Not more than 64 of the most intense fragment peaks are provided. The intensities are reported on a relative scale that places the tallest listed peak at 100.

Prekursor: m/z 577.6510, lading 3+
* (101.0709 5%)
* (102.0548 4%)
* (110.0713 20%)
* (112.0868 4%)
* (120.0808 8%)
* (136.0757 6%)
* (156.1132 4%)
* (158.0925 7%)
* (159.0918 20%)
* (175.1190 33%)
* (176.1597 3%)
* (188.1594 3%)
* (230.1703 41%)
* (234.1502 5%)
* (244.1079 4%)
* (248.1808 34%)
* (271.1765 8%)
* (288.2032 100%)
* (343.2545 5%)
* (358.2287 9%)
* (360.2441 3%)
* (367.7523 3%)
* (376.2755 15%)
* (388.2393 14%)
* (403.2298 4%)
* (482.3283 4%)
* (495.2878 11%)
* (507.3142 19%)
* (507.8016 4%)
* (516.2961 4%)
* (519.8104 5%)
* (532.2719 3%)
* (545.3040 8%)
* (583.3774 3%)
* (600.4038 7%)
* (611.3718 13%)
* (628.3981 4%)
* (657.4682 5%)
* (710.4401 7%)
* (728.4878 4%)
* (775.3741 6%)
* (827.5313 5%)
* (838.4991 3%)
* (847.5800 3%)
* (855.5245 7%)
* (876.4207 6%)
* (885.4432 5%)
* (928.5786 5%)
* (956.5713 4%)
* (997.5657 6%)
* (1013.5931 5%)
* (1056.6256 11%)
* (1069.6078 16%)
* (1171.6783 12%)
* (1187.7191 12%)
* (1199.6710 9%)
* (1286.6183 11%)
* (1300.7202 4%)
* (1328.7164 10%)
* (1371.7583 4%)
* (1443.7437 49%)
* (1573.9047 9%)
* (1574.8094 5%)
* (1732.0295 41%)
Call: (+229.16)-LREVQTGWEDLR
ID confidence: almost certain, 99%
Not ruled out: none
Modifications: a TMT 6/10/11-plex tag on the N-terminus; Molecular formula: C73[13C]4H124N21[15N]O23; Theoretical neutral mass: 1729.9314 Da; Precursor mass error: -0.1 ppm; Matched intensity: 56%; Bond coverage: 9 of 11; Stretches of unproven order: R2-E3, V4-Q5
Identified fragments: 175.12: y1, 288.20: y2, 403.23: y3, 532.27: y4, 775.37: y6, 876.42: y7, 343.25: b1, 628.40: b3, 855.52: b5, 956.57: b6, 1013.59: b7, 1199.67: b8, 1328.72: b9, 1443.74: b10, 158.09: y1-NH3, 271.18: y2-NH3, 482.33: b2-NH3, 611.37: b3-NH3, 710.44: b4-NH3, 838.50: b5-NH3, 600.40: a3, 827.53: a5, 928.58: a6, 1171.68: a8, 1300.72: a9, 244.11: internal-GW, 101.07: imm(Q), 102.05: imm(E), 112.09: imm(R-NH3), 159.09: imm(W), 230.17: intact tag

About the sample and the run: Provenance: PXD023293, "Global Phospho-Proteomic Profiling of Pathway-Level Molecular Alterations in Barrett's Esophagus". Sample: Homo sapiens. The sample: material: esophageal biopsy; multiplexed: Barrett's esophagus, paired adjacent normal and non-Barrett's control biopsies. The enzyme used for digestion was trypsin. These spectra were measured on Q Exactive HF-X. Note that fragments of known charge are reported as if singly charged.